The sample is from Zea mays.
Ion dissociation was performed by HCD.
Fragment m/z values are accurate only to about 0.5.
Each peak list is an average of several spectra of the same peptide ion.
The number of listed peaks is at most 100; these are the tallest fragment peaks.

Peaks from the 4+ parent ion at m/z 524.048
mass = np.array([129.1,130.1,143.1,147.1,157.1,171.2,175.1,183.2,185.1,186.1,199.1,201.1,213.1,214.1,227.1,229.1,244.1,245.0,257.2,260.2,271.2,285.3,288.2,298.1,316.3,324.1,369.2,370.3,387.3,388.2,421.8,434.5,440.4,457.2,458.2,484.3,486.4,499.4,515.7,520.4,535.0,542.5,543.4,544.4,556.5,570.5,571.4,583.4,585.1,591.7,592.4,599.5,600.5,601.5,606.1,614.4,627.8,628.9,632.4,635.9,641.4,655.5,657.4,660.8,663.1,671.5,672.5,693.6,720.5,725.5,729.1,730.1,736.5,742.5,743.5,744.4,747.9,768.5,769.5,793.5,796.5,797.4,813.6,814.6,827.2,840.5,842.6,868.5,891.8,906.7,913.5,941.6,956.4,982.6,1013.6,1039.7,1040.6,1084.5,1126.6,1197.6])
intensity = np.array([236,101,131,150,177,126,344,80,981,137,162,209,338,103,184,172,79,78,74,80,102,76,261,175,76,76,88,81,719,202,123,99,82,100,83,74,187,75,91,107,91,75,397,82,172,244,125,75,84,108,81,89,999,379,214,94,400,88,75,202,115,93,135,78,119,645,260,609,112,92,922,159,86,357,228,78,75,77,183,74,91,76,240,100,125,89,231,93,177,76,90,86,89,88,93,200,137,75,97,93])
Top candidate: LVVEDVRKDPEAAAGGVVLR
Certainty: 99%
Other candidates: nothing close
Explained intensity: 48%
Peak annotations:
600.5 → y6
185.1 → a2
387.3 → y3
671.5 → y7
627.8 → y18³⁺
543.4 → y5
601.5 → y6 M+1
742.5 → y8
175.1 → y1
213.1 → b2
288.2 → y2
672.5 → y7 M+1
813.6 → y9
388.2 → y3 M+1
1039.7 → y11
486.4 → y4
769.5 → y15²⁺
891.8 → y17²⁺
1040.6 → y11 M+1
827.2 → y16²⁺
520.4 → y11²⁺
271.2 → y2-NH3
814.6 → y9 M+1
655.5 → b6
725.5 → y8-NH3
796.5 → y9-NH3
544.4 → y5 M+1
660.8 → y19³⁺
583.4 → y6-NH3
793.5 → b7-H2O